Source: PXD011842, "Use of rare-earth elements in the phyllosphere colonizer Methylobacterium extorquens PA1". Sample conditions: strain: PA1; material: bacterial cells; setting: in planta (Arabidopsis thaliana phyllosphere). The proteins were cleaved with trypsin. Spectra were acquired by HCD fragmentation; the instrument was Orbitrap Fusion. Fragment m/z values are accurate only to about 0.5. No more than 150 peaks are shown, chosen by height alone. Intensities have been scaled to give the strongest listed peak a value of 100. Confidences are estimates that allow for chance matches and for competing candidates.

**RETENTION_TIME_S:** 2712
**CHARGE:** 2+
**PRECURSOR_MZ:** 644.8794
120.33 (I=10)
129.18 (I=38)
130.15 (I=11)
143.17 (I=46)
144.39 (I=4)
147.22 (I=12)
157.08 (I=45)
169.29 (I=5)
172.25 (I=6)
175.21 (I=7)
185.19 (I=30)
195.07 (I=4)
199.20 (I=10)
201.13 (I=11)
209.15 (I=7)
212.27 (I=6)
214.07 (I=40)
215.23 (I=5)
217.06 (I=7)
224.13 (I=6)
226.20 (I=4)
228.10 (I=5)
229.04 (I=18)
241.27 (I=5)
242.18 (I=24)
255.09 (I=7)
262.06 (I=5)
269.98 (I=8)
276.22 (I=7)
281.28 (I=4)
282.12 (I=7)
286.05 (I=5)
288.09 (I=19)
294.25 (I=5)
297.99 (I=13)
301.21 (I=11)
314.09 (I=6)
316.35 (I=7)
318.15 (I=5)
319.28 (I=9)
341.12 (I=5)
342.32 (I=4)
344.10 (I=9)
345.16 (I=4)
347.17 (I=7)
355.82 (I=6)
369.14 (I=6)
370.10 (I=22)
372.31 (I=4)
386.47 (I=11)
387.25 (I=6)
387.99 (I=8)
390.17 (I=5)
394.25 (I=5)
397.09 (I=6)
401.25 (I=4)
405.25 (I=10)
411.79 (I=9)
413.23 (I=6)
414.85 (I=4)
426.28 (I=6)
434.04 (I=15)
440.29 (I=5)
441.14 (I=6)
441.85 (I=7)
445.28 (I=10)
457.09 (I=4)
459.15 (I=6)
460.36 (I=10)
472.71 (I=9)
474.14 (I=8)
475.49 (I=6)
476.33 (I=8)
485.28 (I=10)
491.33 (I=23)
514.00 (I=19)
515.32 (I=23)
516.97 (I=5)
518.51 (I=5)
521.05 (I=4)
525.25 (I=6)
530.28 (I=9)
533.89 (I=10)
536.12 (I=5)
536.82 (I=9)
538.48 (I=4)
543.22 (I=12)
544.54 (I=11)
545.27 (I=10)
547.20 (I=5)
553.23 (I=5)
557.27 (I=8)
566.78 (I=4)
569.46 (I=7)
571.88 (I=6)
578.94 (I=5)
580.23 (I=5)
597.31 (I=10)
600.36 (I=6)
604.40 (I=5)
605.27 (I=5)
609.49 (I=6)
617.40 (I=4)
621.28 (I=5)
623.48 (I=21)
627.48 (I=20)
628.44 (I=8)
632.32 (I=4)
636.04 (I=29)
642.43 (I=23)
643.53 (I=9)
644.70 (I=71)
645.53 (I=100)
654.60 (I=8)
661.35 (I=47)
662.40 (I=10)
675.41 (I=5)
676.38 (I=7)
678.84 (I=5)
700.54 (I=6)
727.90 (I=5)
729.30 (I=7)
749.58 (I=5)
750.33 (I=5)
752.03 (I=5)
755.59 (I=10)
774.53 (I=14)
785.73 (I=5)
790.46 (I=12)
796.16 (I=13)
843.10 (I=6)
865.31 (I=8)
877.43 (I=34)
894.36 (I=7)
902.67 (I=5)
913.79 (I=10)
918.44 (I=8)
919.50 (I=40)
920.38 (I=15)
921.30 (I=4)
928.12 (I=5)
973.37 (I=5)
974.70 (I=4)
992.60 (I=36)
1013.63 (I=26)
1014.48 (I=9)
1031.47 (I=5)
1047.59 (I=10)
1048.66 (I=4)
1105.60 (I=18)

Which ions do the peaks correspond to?
ion	m/z
y1	147.22
y3	347.17
y5	543.22
y6	642.43
y7	755.59
y9	1013.63
b2	276.22
b3	405.25
y1-H2O	129.18
parent-H2O^2+	636.04
y6 13C	643.53
y9 13C	1014.48

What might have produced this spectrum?
FKEEIVPVTVK
How sure: secure
Other possibilities: none in contention